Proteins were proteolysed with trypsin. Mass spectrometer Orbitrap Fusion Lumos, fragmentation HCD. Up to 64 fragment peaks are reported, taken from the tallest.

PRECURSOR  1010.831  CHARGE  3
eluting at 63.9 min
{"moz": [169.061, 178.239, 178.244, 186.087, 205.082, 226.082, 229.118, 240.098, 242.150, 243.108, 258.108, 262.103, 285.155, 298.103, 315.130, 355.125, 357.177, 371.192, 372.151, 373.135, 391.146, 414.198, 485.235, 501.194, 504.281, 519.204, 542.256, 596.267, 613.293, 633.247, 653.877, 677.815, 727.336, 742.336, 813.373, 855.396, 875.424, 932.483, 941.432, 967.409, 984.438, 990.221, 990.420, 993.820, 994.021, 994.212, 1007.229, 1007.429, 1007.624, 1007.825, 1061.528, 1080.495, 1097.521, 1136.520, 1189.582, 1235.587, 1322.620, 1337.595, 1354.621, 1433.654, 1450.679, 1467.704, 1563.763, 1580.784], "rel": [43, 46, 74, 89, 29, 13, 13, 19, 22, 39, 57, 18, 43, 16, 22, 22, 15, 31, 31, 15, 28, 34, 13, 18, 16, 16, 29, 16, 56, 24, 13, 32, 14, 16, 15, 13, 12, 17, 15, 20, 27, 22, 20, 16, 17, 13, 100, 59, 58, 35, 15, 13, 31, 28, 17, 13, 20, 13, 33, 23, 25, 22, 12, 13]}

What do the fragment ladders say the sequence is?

The precursor ion at m/z 1010.831 carries charge 3+, so its neutral mass is 3029.471 Da.

The y ladder begins at 19.018 (water plus a proton) and is read from the C-terminus:
y? 205.082: +186.064 = a gap (could be W, or A + D, or E + G, in either order)
y? 262.103: +57.021 = G
y? 391.146: +129.043 = E
y? 519.204: +128.058 = Q
y? 633.247: +114.043 = N
y? 1136.520: +503.273 = an open gap
y? 1235.587: +99.067 = V
y? 1322.620: +87.033 = S
y? 1450.679: +128.059 = Q
y? 1563.763: +113.084 = L/I
Step from the final y ion to the whole peptide (MH+): 1466.72 = an open gap

Here is the b series, read from the N-terminus and starting from a proton (1.007):
b2 186.087: +185.080 = a gap (could be A + N, or G + Q, in either order)
b3 285.155: +99.068 = V
b4 414.198: +129.043 = E
b5 542.256: +128.058 = Q
b6 613.293: +71.037 = A
b7 727.336: +114.043 = N
b8 855.396: +128.060 = Q
b9 984.438: +129.042 = E
b10 1097.521: +113.083 = L/I
b12 1354.621: +257.100 = a gap (could be A + W, or E + Q, in either order)
b13 1467.704: +113.083 = L/I
b14 1580.784: +113.080 = L/I

The steps fix [gap 185.080]VEQANQEL[gap 257.100]LLQSV[gap 503.273]NQEG[gap 186.064], where a mass stands for residues that they leave open. L is written for L/I.

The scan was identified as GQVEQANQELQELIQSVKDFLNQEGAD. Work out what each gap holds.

Gap 185.080 -> GQ (185.080)
Gap 257.100 -> QE (257.101)
Gap 503.273 -> KDFL (503.274)
Gap 186.064 -> AD (186.064)
The whole peptide comes to 3029.458 Da, against 3029.471 measured.

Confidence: 99%
Labelled peaks:
b2-NH3 169.061
b2 186.087
y2 205.082
internal VE 229.118
internal EQ-H2O 240.098
internal LQ 242.150
internal NQ 243.108
internal EQ 258.108
y3 262.103
b3 285.155
internal QEG 315.130
internal QVE 357.177
internal QEL 371.192
internal NQE 372.151
y4-H2O 373.135
y4 391.146
b4 414.198
internal QVEQ 485.235
y5-H2O 501.194
internal KDFL 504.281
y5 519.204
b5 542.256
b6-NH3 596.267
b6 613.293
y6 633.247
b7 727.336
b8 855.396
b9-NH3 967.409
b9 984.438
y9-H2O 990.420
b10-NH3 1080.495
b10 1097.521
y10 1136.520
y11 1235.587
y12 1322.620
b12-NH3 1337.595
b12 1354.621
y13-NH3 1433.654
y13 1450.679
b13 1467.704
y14 1563.763
b14 1580.784